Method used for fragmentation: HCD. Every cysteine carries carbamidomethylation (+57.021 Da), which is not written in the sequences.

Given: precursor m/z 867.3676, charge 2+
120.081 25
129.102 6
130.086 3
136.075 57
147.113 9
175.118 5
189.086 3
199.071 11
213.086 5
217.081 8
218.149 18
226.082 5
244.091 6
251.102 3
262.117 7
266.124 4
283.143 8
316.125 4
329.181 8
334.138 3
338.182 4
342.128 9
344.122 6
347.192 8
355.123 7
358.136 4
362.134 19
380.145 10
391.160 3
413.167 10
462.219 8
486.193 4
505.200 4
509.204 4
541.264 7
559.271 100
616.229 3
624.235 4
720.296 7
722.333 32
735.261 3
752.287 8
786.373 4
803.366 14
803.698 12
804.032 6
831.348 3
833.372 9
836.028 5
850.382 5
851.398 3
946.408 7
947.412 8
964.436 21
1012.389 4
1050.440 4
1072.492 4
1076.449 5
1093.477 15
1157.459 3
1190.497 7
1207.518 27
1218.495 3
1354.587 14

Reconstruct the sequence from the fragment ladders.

Precursor m/z = 867.3676, charge = 2+, neutral mass = 1732.721 Da.

y series, C-terminal residue first, counted from water plus a proton (19.018):
y1 147.113: +128.095 = K
y2 218.149: +71.036 = A
y3 347.192: +129.043 = E
y4 462.219: +115.027 = D
y5 559.271: +97.052 = P
y6 722.333: +163.062 = Y
y8 964.436: +242.103 = tentatively N + Q, order unknown
y9 1093.477: +129.041 = E
y10 1207.518: +114.041 = N
y11 1354.587: +147.069 = F
From the last y ion to the intact peptide (MH+): 379.14 = residues left unassigned

b series, read from the N-terminus, beginning at a proton (1.007):
b2 217.081: +216.074 = tentatively D + T, or E + S, order unknown
b3 380.145: +163.064 = Y
b ion 1012.389: +632.244 = residues left unassigned

These singly charged ions give only part of the sequence: <216.074>YFNE<242.103>YPDEAK.

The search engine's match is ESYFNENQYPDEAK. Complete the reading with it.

216.074 Da is ES, whose residues add up to 216.075.
242.103 Da is NQ, whose residues add up to 242.102.
Whole peptide: calculated 1732.722 Da, measured 1732.721.

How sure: very strong
Assignments: 120.081 imm(F), 129.102 y1-H2O, 130.086 y1-NH3, 136.075 imm(Y), 147.113 y1, 189.086 a2, 199.071 b2-H2O, 213.086 int(PD), 217.081 b2, 218.149 y2, 226.082 int(NE-H2O), 244.091 int(NE), 251.102 int(SY), 262.117 int(FN), 329.181 y3-H2O, 342.128 int(PDE), 347.192 y3, 358.136 int(NEN), 362.134 b3-H2O, 380.145 b3, 391.160 int(FNE), 413.167 int(PDEA), 462.219 y4, 486.193 int(NENQ), 505.200 int(FNEN), 509.204 b4-H2O, 541.264 y5-H2O, 559.271 y5, 624.235 b5-NH3, 722.333 y6, 752.287 b6-H2O, 833.372 y7-NH3, 947.412 y8-NH3, 964.436 y8, 1012.389 b8, 1076.449 y9-NH3, 1093.477 y9, 1157.459 b9-H2O, 1190.497 y10-NH3, 1207.518 y10, 1354.587 y11